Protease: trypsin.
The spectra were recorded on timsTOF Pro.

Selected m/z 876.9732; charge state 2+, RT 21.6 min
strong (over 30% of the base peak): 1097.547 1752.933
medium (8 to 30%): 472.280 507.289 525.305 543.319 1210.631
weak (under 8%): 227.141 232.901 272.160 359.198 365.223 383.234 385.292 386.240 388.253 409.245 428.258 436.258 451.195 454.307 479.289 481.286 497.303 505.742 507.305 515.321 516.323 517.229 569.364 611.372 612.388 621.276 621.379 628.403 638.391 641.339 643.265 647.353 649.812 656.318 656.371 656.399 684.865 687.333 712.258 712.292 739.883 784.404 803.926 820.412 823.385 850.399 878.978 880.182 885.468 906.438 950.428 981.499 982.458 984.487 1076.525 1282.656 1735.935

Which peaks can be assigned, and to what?
1752.933: precursor; 1097.547: y_9; 543.319: b_6; 525.305: b_6-H2O; 472.280: b_5; 1210.631: y_10; 638.391: b_7-H2O; 656.399: b_7; 628.403: a_7; 272.160: b_3; 885.468: y_7; 647.353: y_5; 739.883: b_14²⁺; 451.195: PDTH internal; 641.339: y_11²⁺; 784.404: y_6; 820.412: y_15²⁺; 388.253: y_3; 515.321: a_6; 982.458: y_8-H2O; 803.926: b_15²⁺

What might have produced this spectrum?
IASLSALPDTHQMLQK
Confidence in the match: 99%

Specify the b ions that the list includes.
b3, b5, b6, b7, b14 and b15.

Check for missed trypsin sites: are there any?
Missed sites: 0.

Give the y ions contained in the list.
y3, y5, y6, y7, y9, y10, y11 and y15.

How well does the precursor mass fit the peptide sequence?
Calculated m/z 876.9693 implies an error of +4.5 ppm.